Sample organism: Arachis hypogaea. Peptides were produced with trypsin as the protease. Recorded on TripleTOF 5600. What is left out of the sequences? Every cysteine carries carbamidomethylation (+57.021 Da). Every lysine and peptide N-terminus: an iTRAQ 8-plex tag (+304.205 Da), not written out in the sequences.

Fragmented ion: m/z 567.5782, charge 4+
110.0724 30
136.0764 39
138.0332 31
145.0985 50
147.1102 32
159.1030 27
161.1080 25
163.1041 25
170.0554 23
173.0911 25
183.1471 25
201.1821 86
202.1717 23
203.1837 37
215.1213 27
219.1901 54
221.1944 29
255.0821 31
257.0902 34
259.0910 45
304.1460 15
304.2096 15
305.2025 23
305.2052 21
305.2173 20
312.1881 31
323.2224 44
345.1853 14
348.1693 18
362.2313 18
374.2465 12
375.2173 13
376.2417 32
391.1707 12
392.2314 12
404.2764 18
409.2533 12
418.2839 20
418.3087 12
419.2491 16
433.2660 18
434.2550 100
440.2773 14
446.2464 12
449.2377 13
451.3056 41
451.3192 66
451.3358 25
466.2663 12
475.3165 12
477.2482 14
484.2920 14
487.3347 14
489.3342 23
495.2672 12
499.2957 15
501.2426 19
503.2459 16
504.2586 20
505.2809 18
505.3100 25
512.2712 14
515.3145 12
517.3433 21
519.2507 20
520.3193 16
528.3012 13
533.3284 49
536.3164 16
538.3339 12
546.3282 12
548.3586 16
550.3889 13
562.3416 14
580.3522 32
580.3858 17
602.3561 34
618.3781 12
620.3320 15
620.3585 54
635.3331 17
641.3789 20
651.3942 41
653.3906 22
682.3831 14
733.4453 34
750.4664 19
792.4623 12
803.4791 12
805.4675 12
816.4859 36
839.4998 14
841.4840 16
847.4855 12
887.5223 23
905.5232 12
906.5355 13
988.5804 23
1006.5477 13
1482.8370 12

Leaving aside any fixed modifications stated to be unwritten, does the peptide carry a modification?
None.

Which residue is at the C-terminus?
Lysine (K).

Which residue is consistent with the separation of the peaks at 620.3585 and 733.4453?
The gap is 113.0868, which matches leucine or isoleucine (L/I), residue mass 113.0841.

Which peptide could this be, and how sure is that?
1. EVSLTATPLTAEVAEK	99%

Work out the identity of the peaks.
b(1) (434.2550), y(1) (451.3192), int PLTAE (512.2712), b(2)-18 (515.3145), b(2) (533.3284), y(2)-18 (562.3416), y(2) (580.3522), b(3)-18 (602.3561), b(3) (620.3585), y(3) (651.3942), b(4) (733.4453), y(4) (750.4664), b(5)-18 (816.4859), b(6)-18 (887.5223), b(6) (905.5232), b(7)-18 (988.5804)

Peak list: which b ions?
b1, b2, b3, b4 and b6.